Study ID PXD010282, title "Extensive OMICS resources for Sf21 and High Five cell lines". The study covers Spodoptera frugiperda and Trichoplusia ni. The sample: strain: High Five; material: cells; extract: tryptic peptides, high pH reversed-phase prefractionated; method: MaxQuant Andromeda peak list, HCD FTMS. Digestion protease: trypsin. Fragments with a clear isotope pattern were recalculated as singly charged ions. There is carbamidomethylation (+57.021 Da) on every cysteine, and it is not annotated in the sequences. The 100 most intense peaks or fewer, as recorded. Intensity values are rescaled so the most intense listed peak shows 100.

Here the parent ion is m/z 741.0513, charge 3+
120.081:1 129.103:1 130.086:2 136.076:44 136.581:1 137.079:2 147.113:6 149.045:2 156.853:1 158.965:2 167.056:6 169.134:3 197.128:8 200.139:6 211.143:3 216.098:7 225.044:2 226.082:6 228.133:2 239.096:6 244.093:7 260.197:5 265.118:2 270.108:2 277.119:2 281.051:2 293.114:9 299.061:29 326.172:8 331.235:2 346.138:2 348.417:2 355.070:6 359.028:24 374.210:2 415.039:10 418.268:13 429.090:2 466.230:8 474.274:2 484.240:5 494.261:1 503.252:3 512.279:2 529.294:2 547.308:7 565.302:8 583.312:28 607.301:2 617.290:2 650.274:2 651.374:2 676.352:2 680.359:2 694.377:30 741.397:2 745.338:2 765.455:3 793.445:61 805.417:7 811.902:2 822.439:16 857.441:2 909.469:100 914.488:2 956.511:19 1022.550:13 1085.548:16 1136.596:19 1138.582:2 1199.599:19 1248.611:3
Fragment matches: y1 +K = 147.113; y2 +L = 260.197; y3 +A = 331.235; y4 +S = 418.268; y5 +E = 547.308; y6 +F = 694.377; y7 +Q = 822.439; y8 +S = 909.469; y9 +I = 1022.550; y10 +N = 1136.596; b2 +VP = 197.128; b5 +VES = 512.279; b6 +A = 583.312; b7 +P = 680.359; b8 +L = 793.445; b9 +Y = 956.511; b10 +E = 1085.548; b11 +N = 1199.599; y1-H2O = 129.103; y1-NH3 = 130.086; y5-H2O = 529.294; y7-NH3 = 805.417; y11-NH3 = 1248.611; b5-H2O = 494.261; b6-H2O = 565.302; a2 = 169.134; a8 = 765.455; NI-CO internal = 200.139; PL internal = 211.143; SQ internal = 216.098; EN-H2O internal = 226.082; NI internal = 228.133; EN internal = 244.093; YE-CO internal = 265.118; FE internal = 277.119; YE internal = 293.114; PVE internal = 326.172; PLY internal = 374.210; PVESA internal = 484.240; PLYE internal = 503.252; PLYEN internal = 617.290; imm F = 120.081; imm Y = 136.076; imm Y M+1 = 137.079
Candidate peptides:
* VPVESAPLYENISQFESALK (98%)
Elemental formula: C101H157N23O33 | Calculated mass: 2220.1314 Da | Share of listed intensity explained: 80% | Bonds covered: 16 of 19 | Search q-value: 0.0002 | Taxon: Trichoplusia ni | Stretches of unproven order: V1-P2, V3-S5